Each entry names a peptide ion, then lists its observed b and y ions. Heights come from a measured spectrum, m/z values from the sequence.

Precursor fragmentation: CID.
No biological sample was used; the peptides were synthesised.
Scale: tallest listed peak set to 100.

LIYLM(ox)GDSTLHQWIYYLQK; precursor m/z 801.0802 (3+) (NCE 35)
• 390.239 → 6 b3
• 503.323 → 2 b4
• 551.319 → 1 y4
• 639.835 → 2 y9++
• 650.358 → 3 b5
• 694.848 → 1 b12++
• 696.377 → 2 y10++
• 714.382 → 4 y5
• 746.901 → 1 y11++
• 787.887 → 2 b13++
• 790.417 → 5 y12++
• 822.407 → 1 b7
• 827.466 → 2 y6
• 847.930 → 1 y13++
• 876.441 → 33 y14++
• 909.439 → 2 b8
• 925.961 → 2 b15++
• 949.959 → 41 y15++
• 1006.501 → 34 y16++
• 1007.493 → 17 b16++
• 1013.545 → 2 y7
• 1088.033 → 100 y17++
• 1141.604 → 1 y8
• 1144.575 → 2 y18++

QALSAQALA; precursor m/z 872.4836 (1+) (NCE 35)
• 313.187 → 3 b3
• 400.219 → 4 b4
• 402.235 → 6 y4
• 471.256 → 22 b5
• 473.272 → 4 y5
• 560.304 → 6 y6
• 599.315 → 19 b6
• 670.352 → 52 b7
• 673.388 → 17 y7
• 744.425 → 2 y8
• 783.436 → 100 b8

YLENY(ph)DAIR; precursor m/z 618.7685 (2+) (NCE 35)
• 175.119 → 5 y1
• 277.155 → 44 b2
• 288.203 → 20 y2
• 359.240 → 50 y3
• 406.197 → 17 b3
• 416.173 → 17 y6++
• 474.267 → 32 y4
• 480.695 → 39 y7++
• 520.240 → 23 b4
• 537.237 → 47 y8++
• 717.297 → 51 y5
• 763.270 → 19 b5
• 831.340 → 100 y6
• 878.297 → 26 b6
• 949.334 → 14 b7
• 960.382 → 72 y7
• 1062.418 → 29 b8
• 1073.466 → 21 y8

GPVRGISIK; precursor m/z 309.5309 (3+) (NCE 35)
• 130.602 → 2 y2++
• 147.113 → 3 y1
• 155.081 → 6 b2
• 205.629 → 3 b4++
• 230.660 → 2 y4++
• 259.171 → 2 y5++
• 290.682 → 48 b6++
• 337.221 → 8 y6++
• 347.229 → 10 y3
• 386.756 → 100 y7++
• 410.251 → 2 b4
• 435.282 → 4 y8++
• 517.334 → 5 y5

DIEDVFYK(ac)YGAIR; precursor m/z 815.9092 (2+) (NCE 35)
• 288.203 → 14 y2
• 358.161 → 4 b3
• 359.240 → 19 y3
• 416.262 → 41 y4
• 473.188 → 18 b4
• 526.750 → 2 b8++
• 572.256 → 32 b5
• 579.325 → 70 y5
• 579.819 → 9 y9++
• 701.854 → 15 y11++
• 719.325 → 30 b6
• 749.430 → 40 y6
• 882.388 → 23 b7
• 912.494 → 63 y7
• 1052.494 → 46 b8
• 1059.562 → 100 y8
• 1158.631 → 9 y9
• 1215.557 → 41 b9
• 1272.578 → 25 b10
• 1273.658 → 19 y10
• 1343.615 → 25 b11
• 1402.700 → 3 y11
• 1456.699 → 24 b12

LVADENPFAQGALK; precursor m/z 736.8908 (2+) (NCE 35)
• 213.160 → 2 b2
• 260.197 → 4 y2
• 284.197 → 3 b3
• 331.234 → 2 y3
• 388.255 → 18 y4
• 399.224 → 6 b4
• 416.240 → 2 y8++
• 473.261 → 2 y9++
• 516.314 → 14 y5
• 528.266 → 9 b5
• 537.783 → 3 y10++
• 587.351 → 14 y6
• 595.296 → 2 y11++
• 630.815 → 25 y12++
• 642.309 → 18 b6
• 680.349 → 7 y13++
• 831.472 → 100 y8
• 886.430 → 4 b8
• 945.515 → 40 y9
• 957.468 → 7 b9
• 1074.558 → 14 y10
• 1085.526 → 11 b10
• 1142.548 → 2 b11
• 1189.585 → 16 y11
• 1213.585 → 6 b12
• 1260.622 → 32 y12
• 1326.669 → 6 b13

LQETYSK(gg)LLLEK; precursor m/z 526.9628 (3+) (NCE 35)
• 195.123 → 1 y3++
• 242.150 → 30 b2
• 251.665 → 3 y4++
• 276.155 → 11 y2
• 308.207 → 2 y5++
• 371.193 → 11 b3
• 389.239 → 35 y3
• 429.276 → 22 y6++
• 472.240 → 11 b4
• 472.792 → 31 y7++
• 482.740 → 20 b7++
• 502.324 → 70 y4
• 539.282 → 7 b8++
• 554.324 → 18 y8++
• 595.824 → 8 b9++
• 604.848 → 24 y9++
• 615.408 → 39 y5
• 635.304 → 14 b5
• 652.366 → 21 b10++
• 669.369 → 100 y10++
• 716.888 → 18 b11++
• 722.336 → 6 b6
• 733.398 → 36 y11++
• 857.545 → 2 y6
• 944.578 → 4 y7
• 964.473 → 1 b7
• 1077.557 → 2 b8
• 1107.641 → 1 y8

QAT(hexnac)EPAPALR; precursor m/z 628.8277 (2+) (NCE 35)
• 312.695 → 1 y6++
• 456.293 → 4 y4
• 527.330 → 100 y5
• 624.383 → 6 y6
• 753.425 → 2 y7
• 1057.552 → 1 y8